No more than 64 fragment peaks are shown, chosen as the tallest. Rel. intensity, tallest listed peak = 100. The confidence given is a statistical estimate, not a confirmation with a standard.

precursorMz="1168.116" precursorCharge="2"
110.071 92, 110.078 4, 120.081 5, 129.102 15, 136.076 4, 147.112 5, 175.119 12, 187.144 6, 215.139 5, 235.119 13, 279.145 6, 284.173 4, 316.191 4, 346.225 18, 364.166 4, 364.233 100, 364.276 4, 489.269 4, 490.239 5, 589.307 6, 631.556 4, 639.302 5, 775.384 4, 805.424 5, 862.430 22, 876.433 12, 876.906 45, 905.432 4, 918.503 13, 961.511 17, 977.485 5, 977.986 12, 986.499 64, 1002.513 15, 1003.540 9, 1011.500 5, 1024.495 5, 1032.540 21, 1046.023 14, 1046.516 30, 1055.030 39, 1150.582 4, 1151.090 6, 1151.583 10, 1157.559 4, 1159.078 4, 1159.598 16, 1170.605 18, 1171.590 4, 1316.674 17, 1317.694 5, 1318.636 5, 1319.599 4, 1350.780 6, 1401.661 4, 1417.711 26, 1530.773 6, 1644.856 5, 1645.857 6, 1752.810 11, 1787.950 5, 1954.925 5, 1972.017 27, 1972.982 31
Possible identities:
* LIHPTENITFHAVSSVVNNSR	90%
PTMs: none
Molecular formula: C102H163N31O32
Calculated monoisotopic mass: 2334.2080 Da
Share of listed intensity explained: 71%
Source protein: Abasic site processing protein HMCES (HMCES, Q96FZ2)
Observed mass: 2334.217 Da
Order taken from the database: P4-E6, F10-H11, S14-V16, N18-S20
Fragment matches:
364.233 b(3)
110.071 H immonium
986.499 y(18)^2
1055.030 y(19)^2
1046.516 y(19)-17^2
1972.017 y(18)
1417.711 y(13)
862.430 y(8)
1032.540 y(10)
346.225 b(3)-18
1316.674 y(12)
961.511 y(9)
1159.598 parent-17^2
1002.513 b(9)-17
1046.023 y(19)-18^2
918.503 b(8)
235.119 internal-HP
175.119 y(1)
977.986 y(18)-17^2
1151.583 y(11)-18
1645.857 y(15)+i
589.307 y(5)
1530.773 y(14)
187.144 internal-IT-28
215.139 internal-IT
490.239 y(4)
805.424 b(7)
1954.925 y(18)-17
1644.856 y(15)
977.485 y(18)-18^2
120.081 F immonium

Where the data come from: The sample was prepared from Homo sapiens. Recorded for this sample: run type: fraction series; strain: MHCC97H; material: cells; health: hepatocellular carcinoma; method: Q Exactive, data-dependent LC-MS/MS. The experiment used HCD for fragmentation.